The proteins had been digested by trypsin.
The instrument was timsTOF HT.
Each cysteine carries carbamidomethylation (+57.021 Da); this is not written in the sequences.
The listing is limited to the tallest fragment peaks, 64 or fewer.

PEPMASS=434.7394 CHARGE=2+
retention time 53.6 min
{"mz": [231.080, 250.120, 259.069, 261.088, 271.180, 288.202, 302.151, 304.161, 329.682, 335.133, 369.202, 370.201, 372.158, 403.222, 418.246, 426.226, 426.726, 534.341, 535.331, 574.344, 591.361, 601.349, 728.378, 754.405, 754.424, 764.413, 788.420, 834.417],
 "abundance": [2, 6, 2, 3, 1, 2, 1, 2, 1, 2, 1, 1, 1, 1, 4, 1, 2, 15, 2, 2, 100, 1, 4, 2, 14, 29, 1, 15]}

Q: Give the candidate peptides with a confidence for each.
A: NYGVFIR (prob. 98%)

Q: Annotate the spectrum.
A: 250.120 -> a2, 261.088 -> b2-NH3, 271.180 -> y2-NH3, 288.202 -> y2, 335.133 -> b3, 369.202 -> y6-NH3 2+, 418.246 -> y3-NH3, 426.226 -> precursor-NH3 2+, 534.341 -> y4, 574.344 -> y5-NH3, 591.361 -> y5, 754.424 -> y6

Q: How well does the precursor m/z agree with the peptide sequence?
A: Theoretical m/z 434.7374; mass error +4.6 ppm.

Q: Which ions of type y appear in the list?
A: y2, y4, y5 and y6.